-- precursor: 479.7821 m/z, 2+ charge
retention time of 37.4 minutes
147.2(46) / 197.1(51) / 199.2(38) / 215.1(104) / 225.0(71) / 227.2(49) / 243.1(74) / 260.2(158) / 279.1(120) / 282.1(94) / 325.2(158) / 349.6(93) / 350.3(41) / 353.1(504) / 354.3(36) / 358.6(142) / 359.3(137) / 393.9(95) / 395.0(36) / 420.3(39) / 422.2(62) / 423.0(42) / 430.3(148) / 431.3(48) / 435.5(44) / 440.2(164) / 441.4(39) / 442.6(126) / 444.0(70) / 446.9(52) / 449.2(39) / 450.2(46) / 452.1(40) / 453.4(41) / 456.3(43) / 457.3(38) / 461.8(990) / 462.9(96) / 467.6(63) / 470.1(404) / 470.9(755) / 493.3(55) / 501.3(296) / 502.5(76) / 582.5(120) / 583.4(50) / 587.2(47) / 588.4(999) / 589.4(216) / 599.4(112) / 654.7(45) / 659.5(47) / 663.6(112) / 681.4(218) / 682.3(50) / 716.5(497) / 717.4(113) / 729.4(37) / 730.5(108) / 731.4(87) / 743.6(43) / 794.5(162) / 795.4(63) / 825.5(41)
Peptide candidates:
#1 EIGASAAVLK (near certain, 99%)
Modified residues: none
Mass error: +0.2 ppm
Matched intensity: 58%
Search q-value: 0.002
Measured neutral mass: 957.550 Da
Peak assignments:
588.4: y6
470.9: parent-H2O++
353.1: b4-H2O
716.5: y8
501.3: y5
681.4: b8-H2O
589.4: y6 iso1
440.2: b5-H2O
794.5: b9-H2O
260.2: y2
430.3: y4
358.6: y8++
359.3: y3
717.4: y8 iso1
215.1: a2
282.1: b3-H2O
502.5: y5 iso1
243.1: b2
225.0: b2-H2O
795.4: b9-H2O iso1
682.3: b8-H2O iso1
431.3: y4 iso1
659.5: y7
147.2: y1
354.3: b4-H2O iso1

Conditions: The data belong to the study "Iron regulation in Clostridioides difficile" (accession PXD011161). Organism: Clostridioides difficile 050-P50-2011. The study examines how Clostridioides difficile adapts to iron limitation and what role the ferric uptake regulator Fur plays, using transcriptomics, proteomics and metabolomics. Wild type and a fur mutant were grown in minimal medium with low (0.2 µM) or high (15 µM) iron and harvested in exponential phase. Recorded for this sample: material: cells (cytoplasmic proteome); genotype: wild type; treatment: high iron; dose: 15 µM iron; time: exponential growth phase; medium: Clostridium difficile minimal medium (CDMM). The proteins were cleaved with trypsin. These are CID spectra acquired on LTQ Orbitrap Elite. Low-resolution MS/MS; allow 0.5 m/z on fragment masses.